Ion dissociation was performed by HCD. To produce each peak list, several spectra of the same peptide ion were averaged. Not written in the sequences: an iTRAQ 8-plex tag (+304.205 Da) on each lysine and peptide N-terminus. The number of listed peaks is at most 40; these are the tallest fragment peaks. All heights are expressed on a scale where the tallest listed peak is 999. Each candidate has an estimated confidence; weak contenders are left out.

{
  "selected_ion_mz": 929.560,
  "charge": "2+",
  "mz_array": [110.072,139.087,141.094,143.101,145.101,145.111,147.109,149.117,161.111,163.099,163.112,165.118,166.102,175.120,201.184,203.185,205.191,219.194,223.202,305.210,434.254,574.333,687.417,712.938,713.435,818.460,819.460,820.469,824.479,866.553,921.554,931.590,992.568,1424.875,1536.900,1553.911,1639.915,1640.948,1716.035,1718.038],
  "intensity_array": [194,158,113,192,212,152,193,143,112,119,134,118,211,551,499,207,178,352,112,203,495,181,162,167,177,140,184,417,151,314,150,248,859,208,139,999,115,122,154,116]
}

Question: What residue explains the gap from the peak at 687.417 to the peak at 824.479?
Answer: The separation is 137.062, consistent with histidine (H) at residue mass 137.059.

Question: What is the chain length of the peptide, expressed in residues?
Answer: It contains 11 residues.

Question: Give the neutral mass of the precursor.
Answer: From (m/z − 1.00728) × 2 we get 1857.105 Da.

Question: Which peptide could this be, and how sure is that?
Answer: {"EKPAHLAQSIR": "99%"}

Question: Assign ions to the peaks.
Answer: 992.57: y9, 175.12: y1, 434.25: b1, 866.55: b2, 1424.88: y10, 305.21: whole tag, 110.07: H immonium, 574.33: y5, 713.44: y10^2 13C, 712.94: y10^2, 687.42: y6, 824.48: y7

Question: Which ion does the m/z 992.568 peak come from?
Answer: m/z 992.568, ion y9, the last 9 residues (PAHLAQSIR), charge 1+.

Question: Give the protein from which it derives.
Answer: Putative glucose-6-phosphate 1-epimerase (yeaD, P39173), residues 280 to 290.